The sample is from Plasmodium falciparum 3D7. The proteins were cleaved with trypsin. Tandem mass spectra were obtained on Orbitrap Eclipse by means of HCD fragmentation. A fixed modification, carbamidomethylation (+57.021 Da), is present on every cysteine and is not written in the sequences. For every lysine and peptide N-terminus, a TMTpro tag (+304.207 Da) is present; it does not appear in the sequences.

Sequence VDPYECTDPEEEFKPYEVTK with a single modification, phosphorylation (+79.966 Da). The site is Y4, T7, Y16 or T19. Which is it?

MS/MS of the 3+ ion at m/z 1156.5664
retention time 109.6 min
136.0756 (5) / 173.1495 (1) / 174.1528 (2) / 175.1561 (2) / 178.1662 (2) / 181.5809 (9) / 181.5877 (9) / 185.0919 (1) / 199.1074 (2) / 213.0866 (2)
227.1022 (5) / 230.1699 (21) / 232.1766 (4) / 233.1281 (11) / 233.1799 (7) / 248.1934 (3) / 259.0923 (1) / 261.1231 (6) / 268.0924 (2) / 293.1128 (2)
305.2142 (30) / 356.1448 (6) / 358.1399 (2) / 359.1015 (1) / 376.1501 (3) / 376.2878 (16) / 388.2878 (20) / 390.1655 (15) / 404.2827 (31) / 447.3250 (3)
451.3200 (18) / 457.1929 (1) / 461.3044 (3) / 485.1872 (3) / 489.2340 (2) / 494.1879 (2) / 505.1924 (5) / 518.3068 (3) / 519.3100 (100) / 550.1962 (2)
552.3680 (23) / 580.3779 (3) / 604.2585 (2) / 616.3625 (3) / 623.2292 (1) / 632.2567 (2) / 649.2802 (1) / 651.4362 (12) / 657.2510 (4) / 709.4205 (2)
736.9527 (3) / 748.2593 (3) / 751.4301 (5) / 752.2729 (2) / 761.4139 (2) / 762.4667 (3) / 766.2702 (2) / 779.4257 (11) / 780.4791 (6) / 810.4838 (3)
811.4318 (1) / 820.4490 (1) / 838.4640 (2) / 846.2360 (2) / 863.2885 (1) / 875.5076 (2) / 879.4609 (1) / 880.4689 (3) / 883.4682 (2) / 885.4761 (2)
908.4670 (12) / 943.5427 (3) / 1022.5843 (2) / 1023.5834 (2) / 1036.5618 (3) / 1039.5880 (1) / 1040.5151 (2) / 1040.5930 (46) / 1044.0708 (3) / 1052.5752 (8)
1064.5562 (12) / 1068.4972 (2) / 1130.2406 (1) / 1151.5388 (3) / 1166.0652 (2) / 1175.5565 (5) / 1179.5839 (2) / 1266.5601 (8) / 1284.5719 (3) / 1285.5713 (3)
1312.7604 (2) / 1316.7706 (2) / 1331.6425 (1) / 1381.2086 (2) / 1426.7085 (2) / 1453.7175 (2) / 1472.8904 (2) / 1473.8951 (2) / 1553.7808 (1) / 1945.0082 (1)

Judged by b4 at 779.4257, b5 at 908.4670 and b6 at 1068.4972, the fit is to T7 and not to Y4. Checked against y5 at 943.5427, y6 at 1040.5930 and y12++ at 1052.5752: T7 fits, no fit for Y16. Looking at y2 at 552.3680, y3 at 651.4362 and y6 at 1040.5930, the match is with T7, not with T19. T7 is the modified position, so the peptide reads VDPYECT[Phospho]DPEEEFKPYEVTK.

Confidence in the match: confident
Interpreted peaks: Y immonium at 136.0756 | internal DP-CO at 185.0919 | internal PE-CO at 199.1074 | internal DP at 213.0866 | internal PE at 227.1022 | internal PY-CO at 233.1281 | internal EE at 259.0923 | internal PY at 261.1231 | internal YE at 293.1128 | intact tag at 305.2142 | internal PEE at 356.1448 | internal DPY at 376.1501 | a1 at 376.2878 | internal PYE at 390.1655 | b1 at 404.2827 | y1 at 451.3200 | internal PEEE at 485.1872 | internal PYEV at 489.2340 | internal DPYE at 505.1924 | b2 at 519.3100 | internal PYEC at 550.1962 | y2 at 552.3680 | internal FK at 580.3779 | b3 at 616.3625 | internal PEEEF at 632.2567 | y3 at 651.4362 | internal EFK at 709.4205 | y7++ at 736.9527 | a4 at 751.4301 | b4-H2O at 761.4139 | y4-H2O at 762.4667 | b4 at 779.4257 | y4 at 780.4791 | y8++ at 810.4838 | internal EEFK at 838.4640 | internal PYECT[Phospho]D at 846.2360 | a5 at 880.4689 | b5 at 908.4670 | y5 at 943.5427 | y6-H2O at 1022.5843 | y6-H2O iso1 at 1023.5834 | y6 at 1040.5930 | y12-NH3++ at 1044.0708 | y12++ at 1052.5752 | internal PEEEFK at 1064.5562 | b6 at 1068.4972 | b7-H3PO4 at 1151.5388 | b8-H3PO4 at 1266.5601 | y7 at 1472.8904 | y7 iso1 at 1473.8951